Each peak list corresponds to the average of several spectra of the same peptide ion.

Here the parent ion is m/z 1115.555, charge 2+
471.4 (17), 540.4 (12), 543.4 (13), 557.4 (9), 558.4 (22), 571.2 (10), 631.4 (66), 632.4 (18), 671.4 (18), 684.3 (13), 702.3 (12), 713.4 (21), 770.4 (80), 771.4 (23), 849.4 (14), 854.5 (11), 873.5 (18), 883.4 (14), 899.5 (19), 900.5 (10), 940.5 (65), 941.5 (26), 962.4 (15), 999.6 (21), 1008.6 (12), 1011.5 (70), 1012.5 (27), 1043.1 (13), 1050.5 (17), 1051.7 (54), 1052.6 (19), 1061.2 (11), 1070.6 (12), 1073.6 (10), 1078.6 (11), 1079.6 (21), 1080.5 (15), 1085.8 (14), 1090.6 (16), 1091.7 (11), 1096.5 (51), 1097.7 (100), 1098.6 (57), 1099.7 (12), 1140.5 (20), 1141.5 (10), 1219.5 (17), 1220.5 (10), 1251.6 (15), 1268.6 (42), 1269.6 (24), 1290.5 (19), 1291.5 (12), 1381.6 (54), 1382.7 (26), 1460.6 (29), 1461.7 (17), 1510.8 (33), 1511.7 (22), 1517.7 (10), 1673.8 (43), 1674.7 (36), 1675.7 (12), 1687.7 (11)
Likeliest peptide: KSQNVYELQEAGIGGIC(cam)HAR (secure)
Elemental formula: C94H152N30O31S
Calculated mass: 2229.0960 Da
Explained intensity: 58%
Cleavages seen: 11 of 19
Protein: Vitellogenin-2 (VTG2, P02845)
What each peak is: y7 = 770.4, y10 = 1011.5, y9 = 940.5, y19²⁺ = 1051.7, y13 = 1381.6, y15 = 1673.8, y12 = 1268.6, y15 iso1 = 1674.7, y14 = 1510.8, b13 = 1460.6, y10 iso1 = 1012.5, y13 iso1 = 1382.7, y9 iso1 = 941.5, y12 iso1 = 1269.6, y7 iso1 = 771.4, y14 iso1 = 1511.7, y6 = 713.4, y11 = 1140.5, b11 = 1290.5, b10 = 1219.5, b13 iso1 = 1461.7, b9 = 1090.6, y12-NH3 = 1251.6, b8 = 962.4, b7 = 849.4, y8 = 883.4, b11 iso1 = 1291.5, b6-H2O = 702.3, b9 iso1 = 1091.7, b10 iso1 = 1220.5, b14 = 1517.7, y11 iso1 = 1141.5, b9-NH3 = 1073.6, b5 = 557.4

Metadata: In terms of species, the sample is from Gallus gallus. Fragmented by CID. Fragments were measured at unit resolution, so match them within 0.5 m/z.